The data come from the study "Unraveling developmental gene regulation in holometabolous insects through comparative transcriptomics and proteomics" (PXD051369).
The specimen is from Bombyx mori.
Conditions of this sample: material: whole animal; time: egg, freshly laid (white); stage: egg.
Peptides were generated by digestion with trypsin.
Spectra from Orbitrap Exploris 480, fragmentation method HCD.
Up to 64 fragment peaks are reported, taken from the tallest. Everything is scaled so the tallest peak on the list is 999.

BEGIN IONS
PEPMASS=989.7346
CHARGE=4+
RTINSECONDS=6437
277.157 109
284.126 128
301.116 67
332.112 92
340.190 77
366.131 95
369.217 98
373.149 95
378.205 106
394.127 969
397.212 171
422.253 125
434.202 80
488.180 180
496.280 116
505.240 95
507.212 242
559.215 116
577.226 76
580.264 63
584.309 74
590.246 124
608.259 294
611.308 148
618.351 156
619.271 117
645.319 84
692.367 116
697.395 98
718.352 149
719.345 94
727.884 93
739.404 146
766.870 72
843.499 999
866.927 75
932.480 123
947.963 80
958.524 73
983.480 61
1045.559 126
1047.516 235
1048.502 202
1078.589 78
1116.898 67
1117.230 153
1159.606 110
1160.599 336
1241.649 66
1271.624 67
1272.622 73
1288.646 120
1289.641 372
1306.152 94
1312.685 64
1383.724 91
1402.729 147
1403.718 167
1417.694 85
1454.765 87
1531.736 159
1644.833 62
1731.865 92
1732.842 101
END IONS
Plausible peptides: {"DDYLTPEGLVDKPELYAAAYSLNEENSDPKTQELK": 0.90}
Monoisotopic mass: 3954.8899 Da; Mass error: +4.9 ppm; Bond coverage: 15 of 34; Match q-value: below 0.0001; Measured neutral mass: 3954.909 Da; Order taken from the database: D1-Y3, P6-A18, P29-K30, T31-K35
Identified fragments:
* 843.499 = y7
* 394.127 = b3
* 608.259 = b5
* 507.212 = b4
* 397.212 = internal PEGL
* 1531.736 = y13
* 618.351 = y5
* 1117.230 = y30+++ M+1
* 611.308 = internal PEGLVD
* 284.126 = internal PEG
* 1045.559 = y9
* 422.253 = y7++
* 590.246 = b5-H2O
* 1288.646 = y11
* 496.280 = internal PEGLV
* 1159.606 = y10
* 277.157 = internal YL
* 378.205 = internal YLT
* 697.395 = internal PKTQEL
* 366.131 = a3
* 1731.865 = y15
* 1417.694 = y12
* 947.963 = y16++
* 340.190 = internal PEL
* 584.309 = internal PKTQE
* 958.524 = y8
* 1272.622 = y11-NH3 M+1
* 1271.624 = y11-NH3
* 1116.898 = y30+++
* 580.264 = a5
* 1644.833 = y14
* 983.480 = y17++
Likely also present: EFNDALELDTIVNASGDR [z=2] - y4 434.202, y5 505.240, b5 577.226, y7 718.352, y9 932.480, y10 1047.516, y11 1160.599, y12 1289.641, y13 1402.729